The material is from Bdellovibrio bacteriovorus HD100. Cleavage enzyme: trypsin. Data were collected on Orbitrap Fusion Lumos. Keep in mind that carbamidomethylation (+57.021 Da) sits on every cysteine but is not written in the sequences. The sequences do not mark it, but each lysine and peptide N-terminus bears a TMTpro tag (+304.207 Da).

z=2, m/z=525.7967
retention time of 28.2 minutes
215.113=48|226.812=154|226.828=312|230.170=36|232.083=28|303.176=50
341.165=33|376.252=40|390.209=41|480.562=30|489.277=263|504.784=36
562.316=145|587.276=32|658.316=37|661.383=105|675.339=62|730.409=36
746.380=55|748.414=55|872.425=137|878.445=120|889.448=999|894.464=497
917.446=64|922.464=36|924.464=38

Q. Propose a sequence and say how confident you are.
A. AGEVSAGR
How sure: 0.98

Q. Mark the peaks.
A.
215.11,y2-NH3
303.18,y3
376.25,b1
390.21,y4
489.28,y5
562.32,b3
658.32,y7-NH3
661.38,b4
675.34,y7
730.41,b5-H2O
748.41,b5

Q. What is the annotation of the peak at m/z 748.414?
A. You are looking at b5 at m/z 748.414, which corresponds to the first 5 residues (AGEVS), charge 1+.

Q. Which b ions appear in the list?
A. b1, b3, b4 and b5.

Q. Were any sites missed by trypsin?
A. Missed cleavages: none.

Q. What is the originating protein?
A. Glutathione hydrolase proenzyme (ggt, Q6MHR2), residues 373 to 380.